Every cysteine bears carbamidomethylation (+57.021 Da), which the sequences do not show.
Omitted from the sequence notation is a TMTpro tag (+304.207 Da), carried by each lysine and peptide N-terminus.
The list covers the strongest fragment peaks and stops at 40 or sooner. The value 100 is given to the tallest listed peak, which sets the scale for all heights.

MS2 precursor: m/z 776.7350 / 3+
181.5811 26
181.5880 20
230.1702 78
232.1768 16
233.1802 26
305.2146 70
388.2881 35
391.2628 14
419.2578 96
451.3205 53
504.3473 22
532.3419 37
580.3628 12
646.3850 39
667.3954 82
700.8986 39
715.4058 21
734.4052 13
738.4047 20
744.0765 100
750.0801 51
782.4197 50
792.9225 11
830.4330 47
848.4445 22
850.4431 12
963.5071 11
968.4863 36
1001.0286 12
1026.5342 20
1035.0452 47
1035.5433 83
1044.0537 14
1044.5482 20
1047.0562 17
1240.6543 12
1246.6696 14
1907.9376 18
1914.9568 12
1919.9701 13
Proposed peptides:
1) NINS[Phospho]DKGEDSEK	0.99
Modifications: phosphorylation on S4 | Formula: C76[13C]21H162N19[15N]6O37P | Mass error: +0.2 ppm | Protein's organism: Plasmodium falciparum | Precursor neutral mass: 2327.183 Da
Annotated peaks: 744.0765 (parent-H3PO4^3), 419.2578 (b1), 667.3954 (y3), 305.2146 (cleaved tag), 451.3205 (y1), 782.4197 (y4), 830.4330 (b5-H3PO4), 700.8986 (y7^2), 646.3850 (b3), 532.3419 (b2), 968.4863 (y6), 504.3473 (a2), 715.4058 (b4-H3PO4), 391.2628 (a1), 734.4052 (int. DKGE), 580.3628 (y2), 792.9225 (y9-H3PO4^2)

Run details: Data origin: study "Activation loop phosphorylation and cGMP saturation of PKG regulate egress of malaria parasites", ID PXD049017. The sample was prepared from Plasmodium falciparum 3D7. Sample details: strain: 3D7; material: schizonts; treatment: compound 2 for 2 h then washout for 15 min; extract: phosphopeptides (SMOAC TiO2 and Fe-NTA), high pH reversed-phase fraction; tmt mix: PKG-GFP control, pkg T695A and pkg T695E lines (rapamycin treated), 3 biological x 2 technical replicates; fraction: 4. Peptides were generated by digestion with trypsin. The instrument was Orbitrap Eclipse, and the fragmentation method was HCD.